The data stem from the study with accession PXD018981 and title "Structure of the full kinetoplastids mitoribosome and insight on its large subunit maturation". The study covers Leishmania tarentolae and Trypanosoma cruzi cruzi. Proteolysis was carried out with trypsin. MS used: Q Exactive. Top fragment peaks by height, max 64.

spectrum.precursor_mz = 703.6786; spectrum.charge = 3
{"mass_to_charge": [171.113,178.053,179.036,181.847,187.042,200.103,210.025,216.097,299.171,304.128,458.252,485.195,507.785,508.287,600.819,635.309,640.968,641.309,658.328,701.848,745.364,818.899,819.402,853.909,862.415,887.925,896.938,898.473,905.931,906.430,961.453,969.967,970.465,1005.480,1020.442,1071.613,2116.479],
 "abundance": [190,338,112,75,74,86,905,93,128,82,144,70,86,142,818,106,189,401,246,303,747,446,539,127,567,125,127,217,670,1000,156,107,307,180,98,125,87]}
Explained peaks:
* 458.252 = y8(2+)
* 507.785 = y9(2+) +V
* 600.819 = y11(2+) +GE
* 658.328 = y12(2+) +N(+0.98)
* 701.848 = y13(2+) +S
* 745.364 = y14(2+) +S
* 818.899 = y15(2+) +F
* 862.415 = y16(2+) +S
* 905.931 = y17(2+) +S
* 969.967 = y18(2+) +Q
* 1005.480 = y19(2+) +A
* 171.113 = b2 +VA
* 299.171 = b3 +Q
* 898.473 = y8-17
* 853.909 = y16-17(2+)
* 961.453 = y18-17(2+)
* 200.103 = internal AQ
* 216.097 = internal QS
* 819.402 = y15(2+) M+1
* 906.430 = y17(2+) M+1
Top hit: VAQSSFSSN(+0.98)GEVPETLRGSR (very high)
Calculated monoisotopic mass: 2108.0134 Da
Mass error: +0.3 ppm
Explained intensity: 67%
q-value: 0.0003
Neutral mass: 2108.014 Da